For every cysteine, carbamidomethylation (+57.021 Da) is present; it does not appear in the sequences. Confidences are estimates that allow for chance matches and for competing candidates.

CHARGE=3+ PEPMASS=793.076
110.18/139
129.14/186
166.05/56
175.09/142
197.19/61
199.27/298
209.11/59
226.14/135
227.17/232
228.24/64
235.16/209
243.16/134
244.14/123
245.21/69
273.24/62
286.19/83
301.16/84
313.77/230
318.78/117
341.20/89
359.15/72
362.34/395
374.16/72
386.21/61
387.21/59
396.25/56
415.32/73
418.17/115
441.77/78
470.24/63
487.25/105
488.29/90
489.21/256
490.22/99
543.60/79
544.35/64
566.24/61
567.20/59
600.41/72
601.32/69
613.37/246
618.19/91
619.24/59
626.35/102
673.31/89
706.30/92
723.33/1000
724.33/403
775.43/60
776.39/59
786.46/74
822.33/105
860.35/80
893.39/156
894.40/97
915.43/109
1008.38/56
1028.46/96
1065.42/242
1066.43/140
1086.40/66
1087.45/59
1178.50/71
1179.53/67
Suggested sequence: ILNKPM[Oxidation]NMQLLGDAVPHAGGER
Assignment confidence: 55%
Next best: ILNKPMNM[Oxidation]QLLGDAVPHAGGER, 40%
The peaks do not settle the modification site.
Precursor neutral mass: 2376.206 Da
Fragment annotation (best match):
| m/z | ion |
|---|---|
| 175.09 | y1 |
| 418.17 | y4 |
| 489.21 | y5 |
| 626.35 | y6 |
| 313.77 | y6^2 |
| 723.33 | y7 |
| 362.34 | y7^2 |
| 822.33 | y8 |
| 893.39 | y9 |
| 1008.38 | y10 |
| 1065.42 | y11 |
| 1178.50 | y12 |
| 227.17 | b2 |
| 341.20 | b3 |
| 235.16 | b4^2 |
| 566.24 | b5 |
| 1086.40 | b9 |
| 600.41 | b10^2 |
| 673.31 | b19^3 |
| 286.19 | y2-H2O |
| 706.30 | y7-NH3 |
| 209.11 | b2-H2O |
| 1028.46 | b20-H2O^2 |
| 110.18 | immonium H |
| 490.22 | y5 M+1 |
| 724.33 | y7 M+1 |
| 894.40 | y9 M+1 |
| 1066.43 | y11 M+1 |

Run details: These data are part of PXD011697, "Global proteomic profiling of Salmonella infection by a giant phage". The sample was taken from Salmonella phage SPN3US. Proteins were proteolysed with trypsin. The mass spectrometer used for acquisition was Orbitrap Fusion Lumos. Fragment tolerance: 0.5 m/z.